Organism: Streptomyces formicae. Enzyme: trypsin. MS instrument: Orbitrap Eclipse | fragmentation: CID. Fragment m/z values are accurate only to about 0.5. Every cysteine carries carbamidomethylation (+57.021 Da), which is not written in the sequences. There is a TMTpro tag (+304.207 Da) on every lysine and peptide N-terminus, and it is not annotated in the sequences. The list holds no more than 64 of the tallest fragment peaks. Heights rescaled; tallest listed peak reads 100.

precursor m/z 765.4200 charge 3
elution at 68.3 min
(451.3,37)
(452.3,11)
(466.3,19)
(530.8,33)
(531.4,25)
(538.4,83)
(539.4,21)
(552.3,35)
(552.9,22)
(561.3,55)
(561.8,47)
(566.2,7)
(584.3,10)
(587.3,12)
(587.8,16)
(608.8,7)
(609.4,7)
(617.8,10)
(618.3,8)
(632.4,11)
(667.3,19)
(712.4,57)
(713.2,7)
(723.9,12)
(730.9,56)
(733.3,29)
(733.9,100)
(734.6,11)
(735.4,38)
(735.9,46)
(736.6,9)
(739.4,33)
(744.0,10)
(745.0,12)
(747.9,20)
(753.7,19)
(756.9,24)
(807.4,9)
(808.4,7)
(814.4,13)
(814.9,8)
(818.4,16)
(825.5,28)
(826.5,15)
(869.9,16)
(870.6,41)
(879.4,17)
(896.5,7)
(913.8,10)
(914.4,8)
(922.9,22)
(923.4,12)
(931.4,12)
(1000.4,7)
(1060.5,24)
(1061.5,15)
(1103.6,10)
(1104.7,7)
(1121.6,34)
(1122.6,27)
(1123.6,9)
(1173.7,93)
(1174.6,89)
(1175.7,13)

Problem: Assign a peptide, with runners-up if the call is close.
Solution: NGGVGEIELPQAGTESK
Confidence: 99%

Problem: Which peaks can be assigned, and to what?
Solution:
  451.3 y_1
  538.4 y_2
  667.3 y_3
  825.5 y_5
  896.5 y_6
  1121.6 y_8
  561.3 y_8^2
  617.8 y_9^2
  632.4 b_4
  818.4 b_6
  931.4 b_7
  1060.5 b_8
  530.8 b_8^2
  1173.7 b_9
  587.8 b_9^2
  735.4 b_12^2
  814.4 b_14^2
  922.9 b_16^2
  608.8 y_9-H2O^2
  452.3 y_1 M+1
  539.4 y_2 M+1
  826.5 y_5 M+1
  1061.5 b_8 M+1
  1122.6 y_8 M+1